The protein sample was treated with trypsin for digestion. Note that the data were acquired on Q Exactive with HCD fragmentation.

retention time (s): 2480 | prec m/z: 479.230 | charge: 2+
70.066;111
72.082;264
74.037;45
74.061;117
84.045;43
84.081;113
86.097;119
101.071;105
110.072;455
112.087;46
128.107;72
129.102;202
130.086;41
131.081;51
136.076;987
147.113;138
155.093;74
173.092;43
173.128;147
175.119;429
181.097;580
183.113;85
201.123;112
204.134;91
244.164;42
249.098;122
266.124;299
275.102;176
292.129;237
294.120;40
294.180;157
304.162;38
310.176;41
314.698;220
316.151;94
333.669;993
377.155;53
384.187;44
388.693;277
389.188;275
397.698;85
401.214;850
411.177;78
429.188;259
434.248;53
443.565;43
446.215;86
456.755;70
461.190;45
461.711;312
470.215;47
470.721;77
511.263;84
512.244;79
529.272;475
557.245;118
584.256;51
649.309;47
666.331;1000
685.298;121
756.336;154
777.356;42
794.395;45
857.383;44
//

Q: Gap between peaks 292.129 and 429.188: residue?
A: Gap 137.059: histidine (H), residue mass 137.059.

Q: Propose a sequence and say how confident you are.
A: YQHQPER
Probability: 0.99

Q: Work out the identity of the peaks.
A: {"666.331": "y5", "333.669": "y5 2+", "136.076": "Y immonium", "401.214": "y3", "529.272": "y4", "110.072": "H immonium", "175.119": "y1", "266.124": "internal-QH", "388.693": "y6-H2O 2+", "389.188": "y6-NH3 2+", "429.188": "b3", "292.129": "b2", "275.102": "b2-NH3", "557.245": "b4", "70.066": "P immonium", "101.071": "Q immonium", "397.698": "y6 2+", "511.263": "y4-H2O", "512.244": "y4-NH3", "411.177": "b3-H2O", "470.721": "precursor-NH3 2+", "649.309": "y5-NH3", "112.087": "R-NH3 immonium", "794.395": "y6", "384.187": "y3-NH3", "84.045": "E-H2O immonium", "777.356": "y6-NH3", "304.162": "y2"}

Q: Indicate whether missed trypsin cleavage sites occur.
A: Count: 0.

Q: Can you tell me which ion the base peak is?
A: That's y5 at m/z 666.331, in other words the last 5 residues (HQPER), charge 1+.

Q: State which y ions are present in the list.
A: y1, y2, y3, y4, y5 and y6.